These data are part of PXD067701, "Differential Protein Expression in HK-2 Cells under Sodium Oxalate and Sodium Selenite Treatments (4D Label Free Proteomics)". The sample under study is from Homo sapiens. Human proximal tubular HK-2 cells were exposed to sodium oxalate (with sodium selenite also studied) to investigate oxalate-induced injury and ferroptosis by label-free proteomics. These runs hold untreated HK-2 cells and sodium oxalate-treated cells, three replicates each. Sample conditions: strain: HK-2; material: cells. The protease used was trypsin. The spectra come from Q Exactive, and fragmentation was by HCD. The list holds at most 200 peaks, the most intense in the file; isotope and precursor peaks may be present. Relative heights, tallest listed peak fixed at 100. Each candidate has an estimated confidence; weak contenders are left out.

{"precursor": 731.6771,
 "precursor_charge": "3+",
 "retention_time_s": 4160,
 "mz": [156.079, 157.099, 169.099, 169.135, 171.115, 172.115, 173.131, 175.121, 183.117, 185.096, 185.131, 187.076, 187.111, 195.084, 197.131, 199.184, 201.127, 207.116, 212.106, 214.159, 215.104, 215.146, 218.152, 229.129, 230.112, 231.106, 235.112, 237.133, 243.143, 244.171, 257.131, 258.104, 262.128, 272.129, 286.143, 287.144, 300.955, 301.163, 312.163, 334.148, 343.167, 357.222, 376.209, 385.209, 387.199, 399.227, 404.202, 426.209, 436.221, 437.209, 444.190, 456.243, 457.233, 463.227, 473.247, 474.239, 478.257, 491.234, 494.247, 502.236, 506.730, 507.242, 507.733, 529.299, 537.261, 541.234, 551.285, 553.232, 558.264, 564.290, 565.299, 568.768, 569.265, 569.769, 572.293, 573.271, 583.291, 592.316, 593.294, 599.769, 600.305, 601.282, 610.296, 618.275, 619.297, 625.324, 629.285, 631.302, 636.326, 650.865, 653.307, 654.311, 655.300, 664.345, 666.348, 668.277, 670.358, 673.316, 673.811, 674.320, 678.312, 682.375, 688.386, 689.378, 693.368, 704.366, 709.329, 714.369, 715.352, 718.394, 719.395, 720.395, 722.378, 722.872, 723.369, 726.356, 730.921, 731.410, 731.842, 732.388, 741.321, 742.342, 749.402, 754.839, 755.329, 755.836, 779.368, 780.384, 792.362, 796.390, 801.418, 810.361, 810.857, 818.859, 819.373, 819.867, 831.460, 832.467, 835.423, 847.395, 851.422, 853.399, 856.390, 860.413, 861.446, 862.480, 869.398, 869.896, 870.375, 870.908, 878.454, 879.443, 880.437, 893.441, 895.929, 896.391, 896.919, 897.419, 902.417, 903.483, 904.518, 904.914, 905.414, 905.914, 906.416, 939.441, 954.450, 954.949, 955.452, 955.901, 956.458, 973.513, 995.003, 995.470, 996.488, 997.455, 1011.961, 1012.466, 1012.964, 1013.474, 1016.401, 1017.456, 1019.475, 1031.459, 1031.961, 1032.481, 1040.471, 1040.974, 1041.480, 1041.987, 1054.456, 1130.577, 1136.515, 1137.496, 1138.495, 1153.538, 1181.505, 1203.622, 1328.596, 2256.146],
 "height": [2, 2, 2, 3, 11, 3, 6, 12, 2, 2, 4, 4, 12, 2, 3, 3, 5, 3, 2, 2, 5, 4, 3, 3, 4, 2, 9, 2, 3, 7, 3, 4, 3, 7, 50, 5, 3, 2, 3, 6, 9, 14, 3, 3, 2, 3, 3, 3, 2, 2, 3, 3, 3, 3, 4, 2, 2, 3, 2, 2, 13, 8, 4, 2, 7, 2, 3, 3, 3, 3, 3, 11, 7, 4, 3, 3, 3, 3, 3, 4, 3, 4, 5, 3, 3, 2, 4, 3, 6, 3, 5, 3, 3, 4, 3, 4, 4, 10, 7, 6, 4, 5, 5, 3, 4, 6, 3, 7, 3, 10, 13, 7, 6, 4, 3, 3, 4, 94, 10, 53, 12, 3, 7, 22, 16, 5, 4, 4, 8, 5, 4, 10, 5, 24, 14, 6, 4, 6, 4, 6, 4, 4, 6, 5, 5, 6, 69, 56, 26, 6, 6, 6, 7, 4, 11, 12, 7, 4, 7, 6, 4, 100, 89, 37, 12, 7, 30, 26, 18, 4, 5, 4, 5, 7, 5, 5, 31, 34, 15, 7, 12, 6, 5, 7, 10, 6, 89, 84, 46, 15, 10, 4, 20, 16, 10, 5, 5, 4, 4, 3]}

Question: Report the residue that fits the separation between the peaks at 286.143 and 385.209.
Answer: Between the peaks lies a gap of 99.066, matching valine (V), for which the residue mass is 99.068.

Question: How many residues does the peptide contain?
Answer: 19 residues long.

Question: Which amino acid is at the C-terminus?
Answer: Arginine, symbol R.

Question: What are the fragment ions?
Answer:
ion	m/z
b2	171.115
y1	175.121
int GDV	272.129
b3	286.143
b3 M+1	287.144
int GDVA	343.167
b4	385.209
b5	456.243
y8++	506.730
y10++	599.769
y6	741.321
y12++	754.839
b14++	792.362
y13-NH3++	810.361
y13-NH3++ M+1	810.857
y13++	818.859
y14++	869.398
y14++ M+1	869.896
y15-NH3++	896.391
y15++	904.914
y15++ M+1	905.414
y15++ M+2	905.914
y15++ M+3	906.416
y16++	954.450
y16++ M+1	954.949
y16++ M+2	955.452
b9	995.470
y17++	1011.961
y17++ M+1	1012.466
y17++ M+2	1012.964
y17++ M+3	1013.474
y18-H2O++	1031.459
y18-H2O++ M+1	1031.961
y18++	1040.471
y18++ M+1	1040.974
y18++ M+2	1041.480
y18++ M+3	1041.987
y10-NH3	1181.505

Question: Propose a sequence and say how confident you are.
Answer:
* IGDVATQYFADRDMFC[+57.0215]AGR [very high]

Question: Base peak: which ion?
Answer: For m/z 904.914, the assignment is y15++: the last 15 residues (ATQYFADRDMFCAGR), charge 2+.

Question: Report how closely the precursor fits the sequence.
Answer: The calculated m/z is 731.6666, so the error is +14.4 ppm.

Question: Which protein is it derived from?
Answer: T-complex protein 1 subunit eta (CCT7, Q99832), residues 295 to 313.